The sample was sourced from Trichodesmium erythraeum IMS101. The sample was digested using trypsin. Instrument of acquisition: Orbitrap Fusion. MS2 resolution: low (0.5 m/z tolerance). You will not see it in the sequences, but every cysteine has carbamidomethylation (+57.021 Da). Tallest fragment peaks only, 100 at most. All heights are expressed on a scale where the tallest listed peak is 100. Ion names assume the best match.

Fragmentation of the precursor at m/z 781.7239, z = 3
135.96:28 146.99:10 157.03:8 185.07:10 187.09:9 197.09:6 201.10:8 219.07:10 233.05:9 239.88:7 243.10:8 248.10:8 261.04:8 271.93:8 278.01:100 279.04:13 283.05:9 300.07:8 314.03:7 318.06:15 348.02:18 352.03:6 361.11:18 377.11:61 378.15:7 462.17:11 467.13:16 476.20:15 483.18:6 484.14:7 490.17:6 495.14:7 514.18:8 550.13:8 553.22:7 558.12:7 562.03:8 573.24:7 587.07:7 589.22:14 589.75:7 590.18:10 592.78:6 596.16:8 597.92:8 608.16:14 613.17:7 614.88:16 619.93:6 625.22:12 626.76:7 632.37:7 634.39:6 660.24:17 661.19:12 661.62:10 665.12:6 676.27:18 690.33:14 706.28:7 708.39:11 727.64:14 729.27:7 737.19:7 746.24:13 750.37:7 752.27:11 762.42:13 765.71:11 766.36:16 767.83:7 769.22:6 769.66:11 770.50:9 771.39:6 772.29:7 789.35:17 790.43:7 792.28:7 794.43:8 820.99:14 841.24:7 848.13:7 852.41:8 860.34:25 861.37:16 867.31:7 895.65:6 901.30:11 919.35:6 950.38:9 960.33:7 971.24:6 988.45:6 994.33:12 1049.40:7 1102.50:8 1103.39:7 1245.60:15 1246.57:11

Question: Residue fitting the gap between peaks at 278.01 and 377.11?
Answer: The interval measures 99.10 and matches valine (V), residue mass 99.07.

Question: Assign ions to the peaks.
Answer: b_2 = 278.01, b_3 = 377.11, Y immonium = 135.96, y_8 = 860.34, y_3 = 361.11, y_7 = 789.35, y_6 = 660.24, y_8 isotope = 861.37, y_4 = 476.20, y_5 = 589.22, a_4 = 462.17, y_1 = 146.99, y_2 = 248.10, y_10 = 1102.50, b_2-17 = 261.04, y_7 isotope = 790.43, y_10 isotope = 1103.39, b_3 isotope = 378.15, y_7-17 = 772.29, b_4 = 490.17, y_9 = 988.45

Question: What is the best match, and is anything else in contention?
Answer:
* YNVIPSYFEQNQAEALDLTK, 99%